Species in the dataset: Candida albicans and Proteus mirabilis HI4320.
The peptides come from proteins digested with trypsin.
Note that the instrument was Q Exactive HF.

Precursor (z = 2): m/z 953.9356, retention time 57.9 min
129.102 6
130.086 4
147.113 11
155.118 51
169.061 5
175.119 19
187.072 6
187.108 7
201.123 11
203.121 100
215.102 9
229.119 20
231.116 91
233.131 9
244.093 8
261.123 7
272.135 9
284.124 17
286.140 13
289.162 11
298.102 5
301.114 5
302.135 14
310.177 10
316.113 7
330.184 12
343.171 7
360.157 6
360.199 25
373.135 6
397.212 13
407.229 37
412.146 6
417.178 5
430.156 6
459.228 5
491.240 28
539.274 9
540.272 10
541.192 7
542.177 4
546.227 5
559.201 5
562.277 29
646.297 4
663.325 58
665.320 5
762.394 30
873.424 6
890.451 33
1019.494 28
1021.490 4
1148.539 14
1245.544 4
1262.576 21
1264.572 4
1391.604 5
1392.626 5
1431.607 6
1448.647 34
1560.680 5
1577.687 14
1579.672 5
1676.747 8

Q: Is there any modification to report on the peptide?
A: None to report.

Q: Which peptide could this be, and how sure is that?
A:
1. VMVEGENEEQVTAMANR (99%)

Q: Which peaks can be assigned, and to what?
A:
internal EG-H2O: 169.061
y1: 175.119
internal EG: 187.072
internal VT: 201.123
a2: 203.121
internal VE: 229.119
b2: 231.116
internal EN: 244.093
y2-NH3: 272.135
internal VEG: 286.140
y2: 289.162
internal EGE-H2O: 298.102
internal GEN: 301.114
internal EGE: 316.113
b3: 330.184
y3-NH3: 343.171
internal MVE: 360.157
y3: 360.199
internal ENE: 373.135
internal MVEG: 417.178
internal EGEN: 430.156
b4: 459.228
y4: 491.240
y5: 562.277
y6-NH3: 646.297
y6: 663.325
y7: 762.394
y8-NH3: 873.424
y8: 890.451
y9: 1019.494
y10: 1148.539
y11-NH3: 1245.544
y11: 1262.576
y13-NH3: 1431.607
y13: 1448.647
y14: 1577.687
y15: 1676.747

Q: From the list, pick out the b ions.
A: b2, b3 and b4.